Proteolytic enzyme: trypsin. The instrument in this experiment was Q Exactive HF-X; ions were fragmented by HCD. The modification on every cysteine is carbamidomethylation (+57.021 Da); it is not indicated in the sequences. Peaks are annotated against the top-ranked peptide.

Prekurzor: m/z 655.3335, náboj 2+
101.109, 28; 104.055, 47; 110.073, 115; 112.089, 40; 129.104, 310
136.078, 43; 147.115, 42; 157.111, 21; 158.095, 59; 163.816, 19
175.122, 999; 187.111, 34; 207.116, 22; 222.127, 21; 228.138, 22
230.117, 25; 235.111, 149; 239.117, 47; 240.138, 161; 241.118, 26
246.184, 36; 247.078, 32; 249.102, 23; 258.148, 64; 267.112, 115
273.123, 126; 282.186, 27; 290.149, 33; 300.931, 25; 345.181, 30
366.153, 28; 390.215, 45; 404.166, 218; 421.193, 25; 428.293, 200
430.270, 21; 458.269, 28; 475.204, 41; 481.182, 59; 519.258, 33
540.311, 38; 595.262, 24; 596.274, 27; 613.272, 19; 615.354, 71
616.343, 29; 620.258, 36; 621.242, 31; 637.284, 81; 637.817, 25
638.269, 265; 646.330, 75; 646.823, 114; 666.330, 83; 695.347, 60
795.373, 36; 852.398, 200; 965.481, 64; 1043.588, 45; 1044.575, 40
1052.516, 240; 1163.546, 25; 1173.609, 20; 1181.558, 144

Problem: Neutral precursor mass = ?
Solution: 1308.652 Da = 2 × (m/z − 1.00728).

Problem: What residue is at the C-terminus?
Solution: That is arginine (R).

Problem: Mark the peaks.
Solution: 175.12 = y1 +R | 390.22 = y4 +SAG | 519.26 = y5 +E | 666.33 = y6 +F | 795.37 = y7 +E | 852.40 = y8 +G | 965.48 = y9 +L | 1052.52 = y10 +S | 1181.56 = y11 +E | 258.15 = b2 +KE | 345.18 = b3 +S | 458.27 = b4 +L | 157.11 = y1-H2O | 158.10 = y1-NH3 | 1163.55 = y11-H2O | 240.14 = b2-H2O | 101.11 = a1 | 430.27 = a4 | 646.33 = parent-H2O(2+) | 646.82 = parent-NH3(2+) | 112.09 = R-NH3 immonium

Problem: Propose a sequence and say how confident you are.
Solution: KESLGEFESAGR, firm, 99%

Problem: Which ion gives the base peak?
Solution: Assignment for m/z 175.122: y1, i.e. the last residue (R), charge 1+.

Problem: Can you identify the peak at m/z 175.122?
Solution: m/z 175.122: y1, the last residue (R), charge 1+.

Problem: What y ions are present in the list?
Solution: y1, y4, y5, y6, y7, y8, y9, y10 and y11.

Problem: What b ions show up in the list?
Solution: b2, b3 and b4.